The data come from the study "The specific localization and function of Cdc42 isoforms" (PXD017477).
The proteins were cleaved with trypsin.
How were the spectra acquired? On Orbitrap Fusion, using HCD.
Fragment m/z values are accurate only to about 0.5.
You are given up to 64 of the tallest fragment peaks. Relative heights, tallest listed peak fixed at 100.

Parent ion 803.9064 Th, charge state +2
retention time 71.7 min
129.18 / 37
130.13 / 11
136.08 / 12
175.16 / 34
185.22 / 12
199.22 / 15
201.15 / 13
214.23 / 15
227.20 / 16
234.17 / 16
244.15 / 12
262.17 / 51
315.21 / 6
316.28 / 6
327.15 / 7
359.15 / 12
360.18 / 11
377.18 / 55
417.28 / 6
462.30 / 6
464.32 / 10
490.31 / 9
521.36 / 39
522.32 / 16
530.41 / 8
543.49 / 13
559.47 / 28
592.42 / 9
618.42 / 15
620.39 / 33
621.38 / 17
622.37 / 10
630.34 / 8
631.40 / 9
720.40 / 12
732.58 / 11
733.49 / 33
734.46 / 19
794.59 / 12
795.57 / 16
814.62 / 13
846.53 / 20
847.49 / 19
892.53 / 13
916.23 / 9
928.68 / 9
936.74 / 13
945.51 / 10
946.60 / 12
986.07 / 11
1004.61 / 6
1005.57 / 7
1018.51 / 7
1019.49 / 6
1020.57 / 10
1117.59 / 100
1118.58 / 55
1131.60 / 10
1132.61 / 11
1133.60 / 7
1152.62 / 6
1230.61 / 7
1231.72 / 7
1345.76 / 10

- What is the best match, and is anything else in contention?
  NFDIPKEMTGIWR
Confidence: high, 99%

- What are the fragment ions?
  y1+ 175.16
y7+ 892.53
y8+ 1020.57
y9+ 1117.59
y9++ 559.47
y10+ 1230.61
y11+ 1345.76
b2+ 262.17
b3+ 377.18
b4+ 490.31
b10+ 1133.60
b2-H2O+ 244.15
b3-H2O+ 359.15
a2+ 234.17
a4+ 462.30
y9+ 13C 1118.58